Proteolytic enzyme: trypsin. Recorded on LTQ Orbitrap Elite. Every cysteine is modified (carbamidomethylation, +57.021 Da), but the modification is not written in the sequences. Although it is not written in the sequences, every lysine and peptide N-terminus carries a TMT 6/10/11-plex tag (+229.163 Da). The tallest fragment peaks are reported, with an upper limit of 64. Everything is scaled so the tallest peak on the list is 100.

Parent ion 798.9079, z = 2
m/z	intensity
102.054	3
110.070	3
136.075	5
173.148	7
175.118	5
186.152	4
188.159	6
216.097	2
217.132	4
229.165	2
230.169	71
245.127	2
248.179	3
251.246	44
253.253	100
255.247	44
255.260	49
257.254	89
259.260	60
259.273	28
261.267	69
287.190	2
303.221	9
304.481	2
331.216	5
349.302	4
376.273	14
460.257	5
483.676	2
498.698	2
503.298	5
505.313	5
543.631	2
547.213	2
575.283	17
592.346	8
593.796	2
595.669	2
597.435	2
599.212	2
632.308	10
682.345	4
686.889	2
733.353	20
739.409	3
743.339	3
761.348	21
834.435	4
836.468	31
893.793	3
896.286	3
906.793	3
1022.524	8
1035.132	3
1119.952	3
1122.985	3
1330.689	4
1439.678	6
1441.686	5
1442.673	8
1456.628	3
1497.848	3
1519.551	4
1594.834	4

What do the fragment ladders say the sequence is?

The precursor m/z of 798.9079 at charge 2+ translates to a neutral mass of 1595.801 Da.

y series, reading in from the C-terminus, initial value water plus a proton (19.018):
y1 376.273: +357.255 = K(+229.16)
y2 505.313: +129.040 = E
y3 592.346: +87.033 = S
y4 739.409: +147.063 = F
y5 836.468: +97.059 = P
y7 1022.524: +186.056 = possibly A + D, or E + G (order not shown)
Spacing between the final y ion and MH+: 574.28 = a stretch that the mass alone does not identify

b series from the N-terminal end, starting value H+ (1.007):
b1 331.216: +330.209 = T with the terminal +229.16
b2 460.257: +129.041 = E
b3 575.283: +115.026 = D
b4 632.308: +57.025 = G
b5 761.348: +129.040 = E

Matched peptide: TEDGEPFSEK. Calculated mass: 1595.808 Da.

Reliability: 0.99
Peaks accounted for:
102.054  immonium E
230.169  intact tag
303.221  a1
331.216  b1
376.273  y1
460.257  b2
505.313  y2
575.283  b3
592.346  y3
632.308  b4
733.353  a5
739.409  y4
743.339  b5-H2O
761.348  b5
836.468  y5
1022.524  y7